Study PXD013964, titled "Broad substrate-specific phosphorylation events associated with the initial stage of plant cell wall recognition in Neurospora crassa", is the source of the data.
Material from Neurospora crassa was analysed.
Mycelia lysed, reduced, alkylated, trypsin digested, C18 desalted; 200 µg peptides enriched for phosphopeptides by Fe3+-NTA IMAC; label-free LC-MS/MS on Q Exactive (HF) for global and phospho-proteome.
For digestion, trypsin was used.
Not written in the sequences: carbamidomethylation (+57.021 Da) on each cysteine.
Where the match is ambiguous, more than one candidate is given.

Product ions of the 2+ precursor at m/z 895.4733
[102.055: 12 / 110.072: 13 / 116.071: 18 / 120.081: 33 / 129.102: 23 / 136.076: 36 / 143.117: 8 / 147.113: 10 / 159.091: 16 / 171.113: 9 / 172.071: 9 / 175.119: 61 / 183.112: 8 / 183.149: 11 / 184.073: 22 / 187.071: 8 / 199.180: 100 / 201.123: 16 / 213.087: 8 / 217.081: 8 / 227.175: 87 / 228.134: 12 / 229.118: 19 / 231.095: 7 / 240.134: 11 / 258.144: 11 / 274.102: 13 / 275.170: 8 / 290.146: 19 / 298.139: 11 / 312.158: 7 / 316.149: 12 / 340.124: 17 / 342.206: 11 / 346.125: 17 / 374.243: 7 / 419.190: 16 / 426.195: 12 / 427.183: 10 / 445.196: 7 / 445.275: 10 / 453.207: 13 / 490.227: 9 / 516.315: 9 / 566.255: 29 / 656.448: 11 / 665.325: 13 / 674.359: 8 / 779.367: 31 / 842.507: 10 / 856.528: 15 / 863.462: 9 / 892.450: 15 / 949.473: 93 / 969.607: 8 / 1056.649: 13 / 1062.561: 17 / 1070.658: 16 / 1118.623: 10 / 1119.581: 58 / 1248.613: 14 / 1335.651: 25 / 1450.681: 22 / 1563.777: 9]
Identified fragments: 175.119 (y(1)), 290.146 (y(2)), 419.190 (y(3)), 566.255 (y(4)), 665.325 (y(5)), 779.367 (y(6)), 892.450 (y(7)), 949.473 (y(8)), 1062.561 (y(9)), 1119.581 (y(10)), 1248.613 (y(11)), 1335.651 (y(12)), 1450.681 (y(13)), 1563.777 (y(14)), 227.175 (b(2)), 199.180 (a(2)), 143.117 (internal-GL-CO), 171.113 (internal-GL), 187.071 (internal-EG), 201.123 (internal-LD-CO), 217.081 (internal-SE), 228.134 (internal-LN), 229.118 (internal-LD), 274.102 (internal-SEG), 298.139 (internal-LDS-H2O), 316.149 (internal-LDS), 445.196 (internal-LDSE), 490.227 (internal-NVFE), 102.055 (E immonium), 120.081 (F immonium)
Top hit: LLLDSEGLGLNVFEDR, 99%
Formula: C79H128N20O27; Mass error: +3.5 ppm; Intensity explained: 65%; Cleavages seen: 14 of 15; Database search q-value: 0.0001; Source protein: Prohibitin (NCU03310, Q7SEN4); Position in protein: 290-305; Protein's organism: Neurospora crassa; Measured neutral mass: 1788.932 Da